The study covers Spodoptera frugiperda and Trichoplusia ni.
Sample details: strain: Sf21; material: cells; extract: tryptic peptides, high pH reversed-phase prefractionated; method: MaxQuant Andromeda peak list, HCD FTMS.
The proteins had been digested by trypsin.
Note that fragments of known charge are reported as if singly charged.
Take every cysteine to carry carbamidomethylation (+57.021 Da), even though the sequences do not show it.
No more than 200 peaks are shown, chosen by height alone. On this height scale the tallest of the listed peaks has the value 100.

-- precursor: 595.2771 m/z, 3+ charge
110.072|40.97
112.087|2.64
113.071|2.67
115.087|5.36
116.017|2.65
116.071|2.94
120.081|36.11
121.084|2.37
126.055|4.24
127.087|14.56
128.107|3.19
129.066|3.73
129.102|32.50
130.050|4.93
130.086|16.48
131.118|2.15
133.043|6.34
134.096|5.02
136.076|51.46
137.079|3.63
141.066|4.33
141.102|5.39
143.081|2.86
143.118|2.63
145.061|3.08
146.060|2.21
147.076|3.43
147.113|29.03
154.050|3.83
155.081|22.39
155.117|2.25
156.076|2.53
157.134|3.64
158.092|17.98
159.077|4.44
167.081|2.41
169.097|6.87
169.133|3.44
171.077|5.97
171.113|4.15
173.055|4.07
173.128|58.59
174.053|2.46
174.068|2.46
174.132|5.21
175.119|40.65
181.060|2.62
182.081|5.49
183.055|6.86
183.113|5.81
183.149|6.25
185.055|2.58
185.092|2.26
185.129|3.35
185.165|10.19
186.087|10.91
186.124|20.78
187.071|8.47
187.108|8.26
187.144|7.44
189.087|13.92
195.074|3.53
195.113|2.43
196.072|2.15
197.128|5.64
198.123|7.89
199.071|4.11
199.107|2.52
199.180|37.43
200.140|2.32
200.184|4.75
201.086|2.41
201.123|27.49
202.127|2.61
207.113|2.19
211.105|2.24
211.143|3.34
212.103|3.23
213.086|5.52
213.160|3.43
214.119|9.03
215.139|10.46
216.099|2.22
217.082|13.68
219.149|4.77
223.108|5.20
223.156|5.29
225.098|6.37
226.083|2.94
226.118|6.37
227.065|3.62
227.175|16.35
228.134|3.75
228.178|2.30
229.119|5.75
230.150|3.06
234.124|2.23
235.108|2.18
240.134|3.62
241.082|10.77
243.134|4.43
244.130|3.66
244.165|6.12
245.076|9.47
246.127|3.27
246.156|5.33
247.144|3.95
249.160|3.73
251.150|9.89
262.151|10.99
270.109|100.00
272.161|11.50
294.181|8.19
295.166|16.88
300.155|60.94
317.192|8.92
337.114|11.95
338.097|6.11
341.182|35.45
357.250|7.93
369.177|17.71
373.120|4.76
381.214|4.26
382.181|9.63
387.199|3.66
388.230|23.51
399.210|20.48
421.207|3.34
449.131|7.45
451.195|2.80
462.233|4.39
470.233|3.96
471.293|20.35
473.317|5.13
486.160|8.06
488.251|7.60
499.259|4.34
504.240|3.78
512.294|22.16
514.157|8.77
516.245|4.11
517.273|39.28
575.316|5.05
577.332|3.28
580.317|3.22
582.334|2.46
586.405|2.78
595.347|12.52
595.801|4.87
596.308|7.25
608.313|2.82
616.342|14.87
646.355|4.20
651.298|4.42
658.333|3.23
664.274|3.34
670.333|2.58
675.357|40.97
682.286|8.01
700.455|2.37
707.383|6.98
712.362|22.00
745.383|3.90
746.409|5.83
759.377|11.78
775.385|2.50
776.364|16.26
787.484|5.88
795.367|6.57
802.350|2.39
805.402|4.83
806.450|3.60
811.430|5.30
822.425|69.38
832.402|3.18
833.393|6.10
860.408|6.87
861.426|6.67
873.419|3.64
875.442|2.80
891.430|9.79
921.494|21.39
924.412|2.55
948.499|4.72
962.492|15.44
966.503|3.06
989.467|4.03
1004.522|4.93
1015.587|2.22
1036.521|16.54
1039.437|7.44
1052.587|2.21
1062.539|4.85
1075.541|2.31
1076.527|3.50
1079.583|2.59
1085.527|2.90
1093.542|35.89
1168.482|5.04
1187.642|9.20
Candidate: KYETCLEDEVEAAAR
Match probability: 99%
Runners-up: none
Formula: C74H118N20O29S | Monoisotopic mass: 1782.8094 Da | Error: +0.0 ppm | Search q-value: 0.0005
Fragment ions:
y1	175.119
y2	246.156
y3	317.192
y4	388.230
y5	517.273
y6	616.342
y7	745.383
y8	860.408
b3	421.207
b3^2	211.105
b5	682.286
b6	795.367
b7	924.412
b8	1039.437
b9	1168.482
y1-17	158.092
y5-18	499.259
b4-18	504.240
b5-18	664.274
imm R-17	112.087
imm C(cam)	133.043
imm Y	136.076
imm Y isotope	137.079